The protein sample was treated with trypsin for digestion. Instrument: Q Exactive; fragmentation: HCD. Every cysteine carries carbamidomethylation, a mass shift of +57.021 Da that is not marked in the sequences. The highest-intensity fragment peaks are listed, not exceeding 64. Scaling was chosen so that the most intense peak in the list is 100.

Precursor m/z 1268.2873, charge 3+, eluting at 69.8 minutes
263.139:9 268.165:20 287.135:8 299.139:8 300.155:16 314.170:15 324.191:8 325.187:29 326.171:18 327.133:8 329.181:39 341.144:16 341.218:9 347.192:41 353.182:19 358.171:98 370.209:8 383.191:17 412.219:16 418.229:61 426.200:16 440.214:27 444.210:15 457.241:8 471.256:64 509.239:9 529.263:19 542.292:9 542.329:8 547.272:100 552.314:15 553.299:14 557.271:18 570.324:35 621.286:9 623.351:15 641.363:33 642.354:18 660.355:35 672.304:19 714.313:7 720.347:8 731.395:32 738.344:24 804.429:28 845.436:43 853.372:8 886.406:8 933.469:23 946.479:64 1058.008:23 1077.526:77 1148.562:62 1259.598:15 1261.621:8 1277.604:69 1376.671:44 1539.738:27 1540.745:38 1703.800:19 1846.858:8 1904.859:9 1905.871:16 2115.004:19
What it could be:
  TQQIVAYESGLADVVDPLGGSYYVEAMTNAIEAEAK (high, 99%)
Mods: none
Elemental formula: C167H260N40O59S
Bonds covered: 19 of 35
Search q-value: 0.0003
Measured neutral mass: 3801.840 Da
What each peak is: 263.139: internal YV, 268.165: internal PLG, 287.135: internal TNA, 299.139: internal YY-CO, 300.155: internal LAD, 314.170: internal DVV, 325.187: internal PLGG, 326.171: internal DPL, 327.133: internal YY, 329.181: y3-H2O, 341.144: b3-NH3, 341.218: internal QIV, 347.192: y3, 358.171: b3, 370.209: internal QQI, 383.191: internal DPLG, 412.219: internal PLGGS, 418.229: y4, 426.200: internal YYV, 471.256: b4, 529.263: y5-H2O, 542.329: a5, 547.272: y5, 552.314: b5-H2O, 553.299: b5-NH3, 570.324: b5, 623.351: b6-H2O, 641.363: b6, 660.355: y6, 731.395: y7, 804.429: b7, 845.436: y8, 886.406: y16-H2O^2+, 933.469: b8, 946.479: y9, 1077.526: b10, 1148.562: y11, 1259.598: y12-H2O, 1277.604: y12, 1376.671: b13, 1539.738: y14, 1540.745: y14 iso1, 1846.858: y17